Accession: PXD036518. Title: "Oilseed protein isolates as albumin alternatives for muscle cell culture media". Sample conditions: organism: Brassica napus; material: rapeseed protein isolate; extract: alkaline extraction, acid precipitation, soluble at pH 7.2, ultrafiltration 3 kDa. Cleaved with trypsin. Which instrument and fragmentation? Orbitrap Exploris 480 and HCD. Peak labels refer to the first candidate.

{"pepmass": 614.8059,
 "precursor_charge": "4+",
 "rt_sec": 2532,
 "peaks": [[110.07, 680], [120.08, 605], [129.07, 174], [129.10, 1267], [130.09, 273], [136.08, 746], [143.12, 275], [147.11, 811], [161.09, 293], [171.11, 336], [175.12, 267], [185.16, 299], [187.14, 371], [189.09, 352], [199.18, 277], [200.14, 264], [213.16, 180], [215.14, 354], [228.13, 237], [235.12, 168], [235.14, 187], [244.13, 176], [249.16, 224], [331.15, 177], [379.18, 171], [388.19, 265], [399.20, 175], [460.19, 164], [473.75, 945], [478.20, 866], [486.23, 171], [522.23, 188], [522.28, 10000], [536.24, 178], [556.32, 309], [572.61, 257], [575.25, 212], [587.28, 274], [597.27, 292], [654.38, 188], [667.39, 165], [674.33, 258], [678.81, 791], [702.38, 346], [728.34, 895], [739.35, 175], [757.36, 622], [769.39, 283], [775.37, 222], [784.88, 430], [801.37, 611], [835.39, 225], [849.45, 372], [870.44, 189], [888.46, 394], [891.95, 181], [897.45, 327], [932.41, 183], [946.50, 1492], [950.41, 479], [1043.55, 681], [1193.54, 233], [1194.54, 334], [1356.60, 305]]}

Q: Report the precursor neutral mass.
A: 2455.194 Da. Working: subtract the proton mass 1.00728 from the m/z, then multiply by 4.

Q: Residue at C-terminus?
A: Lysine (K).

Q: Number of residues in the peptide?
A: Peptide length = 21 residues.

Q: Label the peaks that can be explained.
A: 147.11 -> y1 +K; 399.20 -> y3 +HD; 486.23 -> y4 +S; 587.28 -> y5 +T; 835.39 -> y7 +TF; 950.41 -> y8 +D; 1193.54 -> y10 +DK; 597.27 -> y10++; 1356.60 -> y11 +Y; 678.81 -> y11++; 728.34 -> y12++ +V; 784.88 -> y13++ +I; 891.95 -> y15++ +TL; 235.12 -> b2 +HP; 478.20 -> b4 +NE; 575.25 -> b5 +P; 674.33 -> b6 +V; 775.37 -> b7 +T; 388.19 -> b7++; 888.46 -> b8 +L; 129.10 -> y1-H2O; 130.09 -> y1-NH3; 244.13 -> y2-H2O; 932.41 -> y8-H2O; 331.15 -> b3-H2O; 460.19 -> b4-H2O; 757.36 -> b7-H2O; 379.18 -> b7-H2O++; 870.44 -> b8-H2O; 110.07 -> immonium H; 120.08 -> immonium F; 136.08 -> immonium Y; 1194.54 -> y10 iso1

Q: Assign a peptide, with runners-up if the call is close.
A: HPNEPVTLIVYDKDTFTSHDK - firm, 99%

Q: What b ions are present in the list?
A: b2, b4, b5, b6, b7 and b8.

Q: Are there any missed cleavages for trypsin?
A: Uncut after K13; total 1.